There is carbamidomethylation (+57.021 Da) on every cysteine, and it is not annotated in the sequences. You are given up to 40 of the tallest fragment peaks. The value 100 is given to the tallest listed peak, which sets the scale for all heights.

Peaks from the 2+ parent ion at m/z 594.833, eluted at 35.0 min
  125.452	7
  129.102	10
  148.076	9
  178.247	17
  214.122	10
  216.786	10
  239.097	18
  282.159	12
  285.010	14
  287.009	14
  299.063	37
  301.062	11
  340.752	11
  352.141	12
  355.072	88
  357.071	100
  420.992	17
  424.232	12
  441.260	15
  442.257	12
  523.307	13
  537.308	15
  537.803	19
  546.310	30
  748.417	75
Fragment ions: y5 (523.307), y8 +PGA (748.417), b3 +AAA (214.122), b5 +AR (441.260), b12++ (537.308), b5-NH3 (424.232)
Best hit: AAAARPGAPGPRP, 0.90
Theoretical neutral mass: 1187.6523 Da; Cleavages seen: 4 of 12; Neutral mass: 1187.651 Da

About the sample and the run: Organism(s): Caenorhabditis elegans. The study asks how two protective Pseudomonas isolates from the natural C. elegans microbiota change the host proteome. Wild-type worms were raised on peptone-free medium plates with lawns of P. lurida MYb11, P. fluorescens MYb115 or the control E. coli OP50, and were harvested as young adults, with four biological replicates per diet. Conditions of this sample: material: whole body; genotype: wild type; treatment: Pseudomonas lurida MYb11; time: 12 h post L4 (young adult); medium: peptone-free medium plates. The peptides result from digestion with trypsin. The spectra come from Orbitrap Fusion Lumos, and fragmentation was by HCD.